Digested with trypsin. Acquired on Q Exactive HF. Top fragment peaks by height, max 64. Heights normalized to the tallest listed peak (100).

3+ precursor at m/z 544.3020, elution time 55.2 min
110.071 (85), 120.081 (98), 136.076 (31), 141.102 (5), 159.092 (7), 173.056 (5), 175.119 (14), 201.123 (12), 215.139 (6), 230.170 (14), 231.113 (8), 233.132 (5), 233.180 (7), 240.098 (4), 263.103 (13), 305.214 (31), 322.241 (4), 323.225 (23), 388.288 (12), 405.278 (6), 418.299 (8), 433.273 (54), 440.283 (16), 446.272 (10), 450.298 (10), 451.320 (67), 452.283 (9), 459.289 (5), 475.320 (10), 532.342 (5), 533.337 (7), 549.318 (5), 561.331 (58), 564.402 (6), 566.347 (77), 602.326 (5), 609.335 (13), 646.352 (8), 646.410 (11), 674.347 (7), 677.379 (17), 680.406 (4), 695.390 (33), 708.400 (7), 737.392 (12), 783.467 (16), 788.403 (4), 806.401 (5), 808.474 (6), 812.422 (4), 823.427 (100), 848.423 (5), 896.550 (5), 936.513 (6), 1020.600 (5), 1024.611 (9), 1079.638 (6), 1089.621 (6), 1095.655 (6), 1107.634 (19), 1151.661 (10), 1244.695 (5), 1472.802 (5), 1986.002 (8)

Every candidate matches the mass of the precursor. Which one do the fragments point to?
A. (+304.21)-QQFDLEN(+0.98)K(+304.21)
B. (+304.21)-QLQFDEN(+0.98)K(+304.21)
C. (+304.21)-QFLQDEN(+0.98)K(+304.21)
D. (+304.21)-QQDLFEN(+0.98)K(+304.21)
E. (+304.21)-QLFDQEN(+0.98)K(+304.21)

Best fit: A
Matches (b and y ions) = 9 for A, 5 for B, 5 for C, 6 for D and 5 for E.

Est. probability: 99%
Peaks accounted for: 451.32 [y1]; 566.35 [y2]; 695.39 [y3]; 808.47 [y4]; 433.27 [b1]; 561.33 [b2]; 708.40 [b3]; 823.43 [b4]; 936.51 [b5]; 549.32 [y2-NH3]; 677.38 [y3-H2O]; 806.40 [b4-NH3]; 405.28 [a1]; 533.34 [a2]; 680.41 [a3]; 263.10 [int. FD]; 120.08 [F immonium]; 305.21 [whole tag]